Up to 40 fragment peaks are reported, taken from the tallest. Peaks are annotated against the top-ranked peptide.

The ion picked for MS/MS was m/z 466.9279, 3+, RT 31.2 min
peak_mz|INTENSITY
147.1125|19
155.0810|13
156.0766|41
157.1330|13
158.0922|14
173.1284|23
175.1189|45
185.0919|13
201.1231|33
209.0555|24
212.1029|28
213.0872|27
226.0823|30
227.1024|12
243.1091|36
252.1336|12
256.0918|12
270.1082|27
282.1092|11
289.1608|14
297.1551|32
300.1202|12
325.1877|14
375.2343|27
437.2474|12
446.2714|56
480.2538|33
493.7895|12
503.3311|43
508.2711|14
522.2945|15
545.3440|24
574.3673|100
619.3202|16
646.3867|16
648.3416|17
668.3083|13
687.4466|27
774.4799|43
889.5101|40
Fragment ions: 147.1125 [y1 +K] | 503.3311 [y4 +SLR] | 574.3673 [y5 +A] | 687.4466 [y6 +L] | 774.4799 [y7 +S] | 889.5101 [y8 +D] | 493.7895 [y9^2+ +P] | 522.2945 [y10^2+ +G] | 243.1091 [b2 +NQ] | 226.0823 [b2-17] | 270.1082 [internal GPD] | 282.1092 [internal PDS-18] | 300.1202 [internal PDS]
Rank 1: NQLGPDSLASLRK
Confidence: secure
PTMs: none | Theoretical neutral mass: 1397.7627 Da | Cleavages seen: 9 of 12 | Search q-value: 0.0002

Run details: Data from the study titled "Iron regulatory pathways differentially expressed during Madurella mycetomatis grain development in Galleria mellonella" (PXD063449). The sample was obtained from Madurella mycetomatis. The sample: strain: MM55; material: mycelia; treatment: iron limitation; time: 7 days; medium: iron-deplete yeast nitrogen base with glucose and glutamine, pH 6.5; extract: SDS lysate, FASP tryptic digest. Digestion protease: trypsin. Fragment spectra were generated by HCD and measured on Q Exactive.